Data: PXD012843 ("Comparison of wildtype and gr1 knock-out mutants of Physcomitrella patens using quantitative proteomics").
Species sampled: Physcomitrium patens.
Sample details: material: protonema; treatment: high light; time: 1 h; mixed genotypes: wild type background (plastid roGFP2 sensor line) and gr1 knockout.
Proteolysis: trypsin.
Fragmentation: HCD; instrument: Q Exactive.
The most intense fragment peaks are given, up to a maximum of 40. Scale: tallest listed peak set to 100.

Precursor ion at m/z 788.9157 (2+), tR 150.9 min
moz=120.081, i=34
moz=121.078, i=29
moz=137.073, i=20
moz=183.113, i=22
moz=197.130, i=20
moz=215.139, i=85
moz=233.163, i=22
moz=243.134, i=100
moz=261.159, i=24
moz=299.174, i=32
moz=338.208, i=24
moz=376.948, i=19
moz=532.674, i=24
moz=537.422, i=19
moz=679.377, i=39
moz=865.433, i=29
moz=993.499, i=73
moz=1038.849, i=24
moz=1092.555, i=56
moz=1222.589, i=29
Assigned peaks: 679.377 y5, 865.433 y7, 993.499 y8, 243.134 b2, 338.208 b3-18, 215.139 a2
Proposed peptide: EILEVQADVEYLR
Assignment confidence: 90%
Chemical formula: C70H113N17O24 | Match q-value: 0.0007 | Taxon: Physcomitrium patens | Measured neutral mass: 1575.817 Da | Residues the ladder does not order: E1-I2, L3-V5, A7-D8, V9-R13